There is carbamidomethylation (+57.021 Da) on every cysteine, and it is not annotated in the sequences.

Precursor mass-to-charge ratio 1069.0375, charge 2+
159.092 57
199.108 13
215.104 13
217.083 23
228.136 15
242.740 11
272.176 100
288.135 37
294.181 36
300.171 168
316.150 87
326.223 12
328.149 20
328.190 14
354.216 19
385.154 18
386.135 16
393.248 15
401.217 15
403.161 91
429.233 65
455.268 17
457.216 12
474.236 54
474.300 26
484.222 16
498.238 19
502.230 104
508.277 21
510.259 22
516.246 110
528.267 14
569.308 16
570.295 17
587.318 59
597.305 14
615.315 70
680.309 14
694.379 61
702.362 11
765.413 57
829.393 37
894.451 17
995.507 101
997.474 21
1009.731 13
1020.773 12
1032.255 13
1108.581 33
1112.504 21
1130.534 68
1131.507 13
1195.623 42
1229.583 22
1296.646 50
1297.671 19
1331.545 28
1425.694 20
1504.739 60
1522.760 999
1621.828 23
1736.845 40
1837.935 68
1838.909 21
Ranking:
1. IWTDVPETSITEASVDVFK	0.99
PTMs: none
Molecular formula: C97H149N21O33
Calculated monoisotopic mass: 2136.0627 Da
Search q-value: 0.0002
From protein: Dolichyl-diphosphooligosaccharide--protein glycosyltransferase subunit 1 (BJF96_g1962, A0A2J8E4Q9)
Location: 400-418
Organism: Verticillium dahliae
Observed mass: 2136.060 Da
Residues whose order the peaks leave open: I1-W2, S14-V15, F18-K19
Labelled peaks:
mz,ion
294.181,y2
393.248,y3
508.277,y4
694.379,y6
765.413,y7
894.451,y8
995.507,y9
1108.581,y10
1195.623,y11
1296.646,y12
1425.694,y13
1522.760,y14
1621.828,y15
1736.845,y16
1837.935,y17
300.171,b2
401.217,b3
516.246,b4
615.315,b5
1504.739,y14-H2O
498.238,b4-H2O
597.305,b5-H2O
272.176,a2
587.318,a5
215.104,int DV
217.083,int TD
288.135,int WT
316.150,int TDV
328.149,int PET
403.161,int WTD
502.230,int WTDV
528.267,int PETSI
159.092,imm W

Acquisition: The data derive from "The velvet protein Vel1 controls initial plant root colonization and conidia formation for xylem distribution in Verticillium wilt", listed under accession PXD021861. The specimen is from Verticillium dahliae JR2. The digesting enzyme was trypsin. Source instrument: Q Exactive HF. Multiply charged fragments may be listed at their singly charged m/z, since the data were charge-deconvoluted.